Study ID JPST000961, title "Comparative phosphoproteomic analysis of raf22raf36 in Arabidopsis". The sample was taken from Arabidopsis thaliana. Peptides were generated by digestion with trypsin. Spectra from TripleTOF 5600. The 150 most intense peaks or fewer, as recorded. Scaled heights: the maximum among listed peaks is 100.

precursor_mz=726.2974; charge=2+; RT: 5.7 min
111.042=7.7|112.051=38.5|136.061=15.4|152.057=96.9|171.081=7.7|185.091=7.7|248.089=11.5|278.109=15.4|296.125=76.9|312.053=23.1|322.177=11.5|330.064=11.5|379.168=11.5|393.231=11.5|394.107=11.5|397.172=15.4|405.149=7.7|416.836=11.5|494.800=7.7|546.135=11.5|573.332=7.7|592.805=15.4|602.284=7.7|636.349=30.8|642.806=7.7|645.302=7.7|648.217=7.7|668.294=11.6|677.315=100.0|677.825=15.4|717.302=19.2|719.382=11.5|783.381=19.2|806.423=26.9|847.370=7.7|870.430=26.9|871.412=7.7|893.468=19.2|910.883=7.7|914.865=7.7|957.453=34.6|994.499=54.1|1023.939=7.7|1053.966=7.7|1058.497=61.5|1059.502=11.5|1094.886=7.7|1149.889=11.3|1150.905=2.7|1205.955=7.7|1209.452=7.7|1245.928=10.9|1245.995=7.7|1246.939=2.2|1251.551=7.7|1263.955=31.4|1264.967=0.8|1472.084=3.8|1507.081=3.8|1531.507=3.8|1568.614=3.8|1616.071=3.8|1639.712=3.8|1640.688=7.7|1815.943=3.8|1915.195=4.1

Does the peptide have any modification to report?
Yes. What should be reported: phosphorylation on S1 and oxidation on M7.

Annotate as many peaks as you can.
* 393.231 = y3+ +AFR
* 636.349 = y6+ +GSV
* 783.381 = y7+ +M(+15.99)
* 870.430 = y8+ +S
* 957.453 = y9+ +S
* 1058.497 = y10+ +T
* 642.806 = y12++ +PE
* 394.107 = b3+ +S(+79.97)PE
* 806.423 = y8-CH4SO+
* 994.499 = y10-CH4SO+
* 296.125 = b3-H3PO4+
* 397.172 = b4-H3PO4+
* 677.315 = precursor-H3PO4++
* 717.302 = precursor-H2O++
* 1059.502 = y10+ isotope

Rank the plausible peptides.
S(+79.97)PETSSM(+15.99)GSVAFR
Estimated probability: 99%
Also possible: none close